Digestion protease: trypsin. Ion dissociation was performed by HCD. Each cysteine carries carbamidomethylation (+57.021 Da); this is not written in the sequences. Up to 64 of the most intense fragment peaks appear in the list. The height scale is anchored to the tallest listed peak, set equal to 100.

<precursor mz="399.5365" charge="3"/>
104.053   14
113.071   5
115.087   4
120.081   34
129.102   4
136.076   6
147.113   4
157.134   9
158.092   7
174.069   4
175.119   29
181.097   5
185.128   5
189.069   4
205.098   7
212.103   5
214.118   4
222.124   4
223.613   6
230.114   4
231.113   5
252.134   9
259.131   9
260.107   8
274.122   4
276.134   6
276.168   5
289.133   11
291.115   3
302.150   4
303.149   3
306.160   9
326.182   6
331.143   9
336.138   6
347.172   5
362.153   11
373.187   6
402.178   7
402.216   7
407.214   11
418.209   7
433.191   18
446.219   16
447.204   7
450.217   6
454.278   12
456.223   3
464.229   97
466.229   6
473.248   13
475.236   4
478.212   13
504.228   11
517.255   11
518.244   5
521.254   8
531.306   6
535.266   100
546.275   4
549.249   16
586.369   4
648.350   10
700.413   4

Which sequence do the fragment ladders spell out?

Given a precursor m/z of 399.5365 and a charge of 3+, the neutral mass equals 1195.588 Da.

With water plus a proton (19.018) as the starting point, the y ladder from the C-terminus reads:
y1 175.119: +156.101 = R
y2 306.160: +131.041 = M
y4 464.229: +158.069 = a mass that would fit A + S, or G + T
y5 535.266: +71.037 = A
y6 648.350: +113.084 = L/I
Delta (MH+ - last y): 548.24 = unidentified residues

b fragments, read from the N-terminus, starting with one proton (1.007):
b2 205.098: +204.091 = a mass that would fit F + G
b3 336.138: +131.040 = M
b5 478.212: +142.074 = perhaps A + A
b6 549.249: +71.037 = A

Result: [gap 204.091]M[gap 142.074]ALA[gap 158.069]MR, incomplete where a mass is shown. Read L as L or I.

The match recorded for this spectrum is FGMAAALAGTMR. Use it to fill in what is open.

204.091 = FG (calculated 204.090)
142.074 = AA (calculated 142.074)
158.069 = GT (calculated 158.069)
Peptide mass: 1195.584 Da (calculated).

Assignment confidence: 99%
Labelled peaks: 535.266: y5, 464.229: y4, 120.081: F immonium, 175.119: y1, 549.249: b6, 446.219: y4-H2O, 104.053: M immonium, 478.212: b5, 289.133: y2-NH3, 517.255: y5-H2O, 648.350: y6, 306.160: y2, 157.134: internal AL-CO, 259.131: y5-H2O++, 331.143: internal GMAA, 260.107: internal GMA, 521.254: a6, 447.204: y4-NH3, 158.092: y1-NH3, 205.098: b2, 223.613: y4-H2O++, 450.217: a5, 336.138: b3, 518.244: y5-NH3, 185.128: internal AL, 212.103: internal AGT-H2O, 189.069: internal GM, 230.114: internal AGT, 214.118: internal AAA, 274.122: internal MAA